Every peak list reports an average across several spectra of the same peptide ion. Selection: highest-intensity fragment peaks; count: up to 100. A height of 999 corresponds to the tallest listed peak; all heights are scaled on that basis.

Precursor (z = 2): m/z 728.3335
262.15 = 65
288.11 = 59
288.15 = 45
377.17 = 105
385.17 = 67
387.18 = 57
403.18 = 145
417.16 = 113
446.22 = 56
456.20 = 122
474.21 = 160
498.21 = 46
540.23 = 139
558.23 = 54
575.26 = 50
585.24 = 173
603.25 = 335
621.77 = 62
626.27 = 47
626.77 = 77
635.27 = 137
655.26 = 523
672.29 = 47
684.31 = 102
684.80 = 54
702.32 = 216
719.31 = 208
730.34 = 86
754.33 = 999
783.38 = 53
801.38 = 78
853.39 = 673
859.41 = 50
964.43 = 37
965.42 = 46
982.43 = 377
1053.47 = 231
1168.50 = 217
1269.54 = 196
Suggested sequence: SVTDAEVVDYDSR
Confidence: very strong, 99%
Chemical formula: C60H94N16O26; Share of listed intensity explained: 93%
Assignments: 262.15 -> y2 | 288.11 -> internal TDA | 288.15 -> b3 | 377.17 -> y3 | 385.17 -> b4-H2O | 387.18 -> internal VTDA | 403.18 -> b4 | 417.16 -> internal TDAE | 446.22 -> a5 | 456.20 -> b5-H2O | 474.21 -> b5 | 540.23 -> y4 | 575.26 -> a6 | 585.24 -> b6-H2O | 603.25 -> b6 | 626.27 -> y11-H2O 2+ | 635.27 -> y11 2+ | 655.26 -> y5 | 684.31 -> b7-H2O | 684.80 -> y12 2+ | 702.32 -> b7 | 719.31 -> parent-H2O 2+ | 754.33 -> y6 | 783.38 -> b8-H2O | 801.38 -> b8 | 853.39 -> y7 | 964.43 -> y8-H2O | 982.43 -> y8 | 1053.47 -> y9 | 1168.50 -> y10 | 1269.54 -> y11

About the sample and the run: Sample source (organism): Zea mays. The fragmentation method was CID.